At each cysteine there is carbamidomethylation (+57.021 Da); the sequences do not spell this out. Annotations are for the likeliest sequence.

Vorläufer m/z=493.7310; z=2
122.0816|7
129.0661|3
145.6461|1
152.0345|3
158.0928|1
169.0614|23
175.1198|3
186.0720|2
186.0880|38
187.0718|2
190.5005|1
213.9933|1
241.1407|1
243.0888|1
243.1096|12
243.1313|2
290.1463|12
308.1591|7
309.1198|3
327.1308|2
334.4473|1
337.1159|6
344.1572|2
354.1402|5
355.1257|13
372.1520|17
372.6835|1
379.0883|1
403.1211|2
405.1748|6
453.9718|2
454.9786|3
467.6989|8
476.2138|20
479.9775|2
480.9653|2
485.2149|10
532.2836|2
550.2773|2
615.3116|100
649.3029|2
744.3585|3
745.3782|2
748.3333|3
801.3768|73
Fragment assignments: [(175.12, "y1"), (290.15, "y2"), (405.17, "y3"), (615.31, "y5"), (308.16, "y5^2+"), (744.36, "y6"), (372.68, "y6^2+"), (801.38, "y7"), (186.09, "b2"), (243.11, "b3"), (372.15, "b4"), (169.06, "b2-NH3"), (354.14, "b4-H2O"), (355.13, "b4-NH3"), (158.09, "a2"), (344.16, "a4"), (485.21, "prec-NH3^2+"), (187.07, "int. GE")]
Call: GQGEPLDDR (confidence 0.99)
Formula: C39H63N13O17; Calculated mass: 985.4465 Da; Protein match: Ankyrin repeat and SOCS box protein 10 (ASB10, Q8WXI3); Protein positions: 12-20; Taxon: Homo sapiens; Precursor neutral mass: 985.447 Da; Order taken from the database: G1-Q2, P5-L6

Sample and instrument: The sample material stems from Homo sapiens. The enzyme used for digestion was trypsin. Fragment ions were generated by HCD.